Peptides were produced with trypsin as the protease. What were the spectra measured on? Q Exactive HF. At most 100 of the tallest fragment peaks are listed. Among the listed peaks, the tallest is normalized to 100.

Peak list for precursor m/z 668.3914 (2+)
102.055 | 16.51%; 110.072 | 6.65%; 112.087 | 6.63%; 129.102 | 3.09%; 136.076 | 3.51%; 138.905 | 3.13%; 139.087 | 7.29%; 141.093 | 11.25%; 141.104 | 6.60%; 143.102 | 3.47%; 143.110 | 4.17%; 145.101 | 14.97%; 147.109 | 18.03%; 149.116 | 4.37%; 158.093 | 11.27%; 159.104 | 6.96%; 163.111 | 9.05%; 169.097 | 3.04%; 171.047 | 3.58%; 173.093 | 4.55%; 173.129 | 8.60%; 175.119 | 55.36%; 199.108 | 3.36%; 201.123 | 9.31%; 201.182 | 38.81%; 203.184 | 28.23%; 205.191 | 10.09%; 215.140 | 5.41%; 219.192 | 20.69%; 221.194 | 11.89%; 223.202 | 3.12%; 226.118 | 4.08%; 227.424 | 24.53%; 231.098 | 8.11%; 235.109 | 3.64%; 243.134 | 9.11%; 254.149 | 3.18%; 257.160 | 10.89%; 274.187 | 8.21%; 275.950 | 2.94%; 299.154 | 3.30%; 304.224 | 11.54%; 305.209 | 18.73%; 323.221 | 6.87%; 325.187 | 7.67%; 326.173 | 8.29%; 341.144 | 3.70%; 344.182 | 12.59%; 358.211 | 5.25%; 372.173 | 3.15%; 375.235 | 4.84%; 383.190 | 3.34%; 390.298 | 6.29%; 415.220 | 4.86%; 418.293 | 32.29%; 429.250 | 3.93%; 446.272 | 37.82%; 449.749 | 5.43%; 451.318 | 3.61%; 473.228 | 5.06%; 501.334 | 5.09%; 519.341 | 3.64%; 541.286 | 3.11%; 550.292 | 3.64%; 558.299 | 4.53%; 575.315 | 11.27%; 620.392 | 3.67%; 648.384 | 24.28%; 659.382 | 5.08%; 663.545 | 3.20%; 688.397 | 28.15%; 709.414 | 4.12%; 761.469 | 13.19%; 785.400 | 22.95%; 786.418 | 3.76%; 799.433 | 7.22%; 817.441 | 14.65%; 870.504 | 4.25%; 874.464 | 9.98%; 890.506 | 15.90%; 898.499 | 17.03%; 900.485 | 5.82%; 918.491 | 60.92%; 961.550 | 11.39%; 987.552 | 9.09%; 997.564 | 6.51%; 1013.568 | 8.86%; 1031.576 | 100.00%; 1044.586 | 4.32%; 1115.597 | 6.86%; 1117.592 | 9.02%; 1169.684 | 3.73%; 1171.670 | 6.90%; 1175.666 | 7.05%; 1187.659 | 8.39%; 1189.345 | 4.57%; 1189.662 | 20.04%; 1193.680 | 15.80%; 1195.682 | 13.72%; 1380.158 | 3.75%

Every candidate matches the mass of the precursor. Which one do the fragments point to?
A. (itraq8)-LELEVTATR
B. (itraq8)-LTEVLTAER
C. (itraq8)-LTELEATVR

(itraq8)-LTELEATVR, choice C. Number of matched b and y ions: 3 for A, 7 for B and 14 for C.

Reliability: 99%
Fragment annotation: y1 at 175.119; y2 at 274.187; y3 at 375.235; y4 at 446.272; y5 at 575.315; y6 at 688.397; y7 at 817.441; y8 at 918.491; b1 at 418.293; b2 at 519.341; b3 at 648.384; b4 at 761.469; b5 at 890.506; b6 at 961.550; y1-NH3 at 158.093; y2-NH3 at 257.160; y3-NH3 at 358.211; y4-NH3 at 429.250; y7-H2O at 799.433; y8-H2O at 900.485; b2-H2O at 501.334; b7-H2O at 1044.586; a1 at 390.298; a3 at 620.392; parent-H2O(2+) at 659.382; internal TEL-H2O at 326.173; internal TEL at 344.182; internal ELE at 372.173; internal LEAT at 415.220; internal TELE at 473.228; immonium E at 102.055; immonium R-NH3 at 112.087